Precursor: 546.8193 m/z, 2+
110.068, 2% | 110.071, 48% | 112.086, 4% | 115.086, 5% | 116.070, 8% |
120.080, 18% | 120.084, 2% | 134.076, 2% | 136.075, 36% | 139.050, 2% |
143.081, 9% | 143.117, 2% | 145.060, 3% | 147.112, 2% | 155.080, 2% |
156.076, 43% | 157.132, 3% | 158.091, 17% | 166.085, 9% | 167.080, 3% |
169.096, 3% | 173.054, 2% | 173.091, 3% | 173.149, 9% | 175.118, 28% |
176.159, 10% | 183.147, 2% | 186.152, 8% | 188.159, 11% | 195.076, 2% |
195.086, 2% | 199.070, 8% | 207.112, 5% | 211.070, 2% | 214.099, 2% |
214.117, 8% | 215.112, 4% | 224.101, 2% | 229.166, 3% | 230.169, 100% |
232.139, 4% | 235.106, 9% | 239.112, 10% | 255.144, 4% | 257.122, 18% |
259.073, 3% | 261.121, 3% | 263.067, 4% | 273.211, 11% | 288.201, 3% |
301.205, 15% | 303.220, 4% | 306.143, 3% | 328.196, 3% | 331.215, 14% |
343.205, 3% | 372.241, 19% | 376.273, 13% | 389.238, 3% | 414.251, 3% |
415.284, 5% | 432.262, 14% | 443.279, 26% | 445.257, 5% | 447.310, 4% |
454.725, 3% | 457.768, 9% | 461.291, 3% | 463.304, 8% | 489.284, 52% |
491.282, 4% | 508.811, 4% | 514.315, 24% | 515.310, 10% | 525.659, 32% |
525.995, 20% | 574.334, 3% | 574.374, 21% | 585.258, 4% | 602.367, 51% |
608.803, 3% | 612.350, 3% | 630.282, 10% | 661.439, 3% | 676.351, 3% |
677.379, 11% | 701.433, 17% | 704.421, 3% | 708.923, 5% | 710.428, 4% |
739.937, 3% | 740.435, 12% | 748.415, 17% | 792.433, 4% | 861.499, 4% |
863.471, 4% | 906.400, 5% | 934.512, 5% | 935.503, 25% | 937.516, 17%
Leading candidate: [+229.1629]-AAAAYALGR
Probability correct: 0.99
Formula: C46[13C]4H82N13[15N]O13
Error: -4.6 ppm
Measured neutral mass: 1091.624 Da
Order not fixed by the main ion series: none
Assigned peaks: 112.086 is imm R-17, 136.075 is imm Y, 158.091 is y1-17, 175.118 is y1, 214.117 is int. AAA, 215.112 is y2-17, 230.169 is whole tag, 232.139 is y2, 273.211 is a1, 301.205 is b1, 306.143 is int. AAY, 328.196 is y3-17, 372.241 is b2, 415.284 is a3, 443.279 is b3, 514.315 is b4, 677.379 is b5, 748.415 is b6, 792.433 is y8, 861.499 is b7

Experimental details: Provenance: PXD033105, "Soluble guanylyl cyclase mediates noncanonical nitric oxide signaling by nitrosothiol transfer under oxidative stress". Organisms in this study: Mus musculus and Rattus norvegicus. Peptides were generated by digestion with trypsin. For these measurements the instrument was Q Exactive HF.